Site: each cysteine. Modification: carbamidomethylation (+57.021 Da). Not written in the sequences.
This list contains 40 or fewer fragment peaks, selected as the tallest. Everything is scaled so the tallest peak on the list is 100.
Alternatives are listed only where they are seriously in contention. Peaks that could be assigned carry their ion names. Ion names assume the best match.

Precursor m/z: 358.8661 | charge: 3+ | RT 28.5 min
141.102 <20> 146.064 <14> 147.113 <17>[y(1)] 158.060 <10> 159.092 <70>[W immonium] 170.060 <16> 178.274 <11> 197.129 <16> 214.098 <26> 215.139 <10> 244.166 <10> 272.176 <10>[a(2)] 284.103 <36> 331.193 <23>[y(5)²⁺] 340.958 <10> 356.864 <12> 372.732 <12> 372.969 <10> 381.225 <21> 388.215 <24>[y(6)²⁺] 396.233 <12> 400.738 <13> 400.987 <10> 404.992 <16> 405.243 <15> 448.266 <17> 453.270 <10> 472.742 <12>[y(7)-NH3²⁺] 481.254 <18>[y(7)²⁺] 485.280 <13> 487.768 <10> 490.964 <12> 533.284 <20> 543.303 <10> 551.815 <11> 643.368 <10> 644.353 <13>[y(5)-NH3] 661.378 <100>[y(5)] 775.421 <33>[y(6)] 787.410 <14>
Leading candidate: LWNPRNFK
Estimated confidence: 99%
Next best: none in contention
PTMs: none
Monoisotopic mass: 1073.5770 Da
Precursor mass error: -0.5 ppm
Order not shown by the fragments: P4-F7

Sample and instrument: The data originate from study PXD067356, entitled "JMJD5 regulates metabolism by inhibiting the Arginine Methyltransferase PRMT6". The study's record names Homo sapiens and Mus musculus. Sample conditions: genotype: JMJD5 catalytically dead mutant. Digest: trypsin. Measured on Orbitrap Fusion Lumos (HCD).